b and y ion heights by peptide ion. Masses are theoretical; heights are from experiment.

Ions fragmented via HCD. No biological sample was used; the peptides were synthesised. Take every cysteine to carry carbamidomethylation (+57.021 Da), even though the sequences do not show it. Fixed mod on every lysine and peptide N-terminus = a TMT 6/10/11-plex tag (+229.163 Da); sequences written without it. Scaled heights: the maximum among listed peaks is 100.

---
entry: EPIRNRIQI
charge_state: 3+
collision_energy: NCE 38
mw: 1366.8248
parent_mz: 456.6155
msms:
  132.102: 16  # y1
  260.160: 4  # y2
  359.213: 100  # b1
  363.229: 20  # b4++
  373.245: 3  # y3
  420.250: 9  # b5++
  456.266: 52  # b2
  498.301: 11  # b6++
  505.317: 60  # y8++
  529.346: 5  # y4
  554.843: 23  # b7++
  569.350: 16  # b3
  643.389: 17  # y5

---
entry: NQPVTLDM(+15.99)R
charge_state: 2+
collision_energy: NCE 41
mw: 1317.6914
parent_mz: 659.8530
msms:
  175.119: 38  # y1
  322.154: 35  # y2
  344.213: 67  # b1
  472.272: 100  # b2
  569.324: 10  # b3
  668.393: 27  # b4
  769.441: 25  # b5
  882.525: 8  # b6
  997.552: 43  # b7

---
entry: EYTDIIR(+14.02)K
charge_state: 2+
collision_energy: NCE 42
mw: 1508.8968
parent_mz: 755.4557
msms:
  359.213: 62  # b1
  376.276: 75  # y1
  386.784: 19  # y4++
  444.297: 1  # y5++
  522.276: 21  # b2
  546.393: 3  # y2
  567.821: 3  # b7++
  576.353: 4  # y7++
  623.324: 10  # b3
  659.477: 2  # y3
  738.351: 100  # b4
  772.561: 30  # y4
  851.435: 30  # b5
  887.588: 5  # y5
  964.519: 13  # b6
  988.635: 5  # y6
  1151.699: 12  # y7

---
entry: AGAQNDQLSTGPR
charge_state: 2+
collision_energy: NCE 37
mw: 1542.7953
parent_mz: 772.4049
msms:
  175.119: 17  # y1
  272.172: 10  # y2
  301.207: 45  # b1
  329.193: 20  # y3
  358.229: 26  # b2
  429.266: 34  # b3
  430.241: 14  # y4
  517.273: 19  # y5
  557.324: 28  # b4
  630.357: 11  # y6
  671.367: 19  # b5
  786.394: 100  # b6
  873.442: 11  # y8
  914.453: 47  # b7
  987.485: 18  # y9
  1027.537: 25  # b8
  1114.569: 17  # b9
  1115.544: 21  # y10
  1186.581: 13  # y11
  1215.617: 8  # b10
  1243.603: 45  # y12
  1272.638: 10  # b11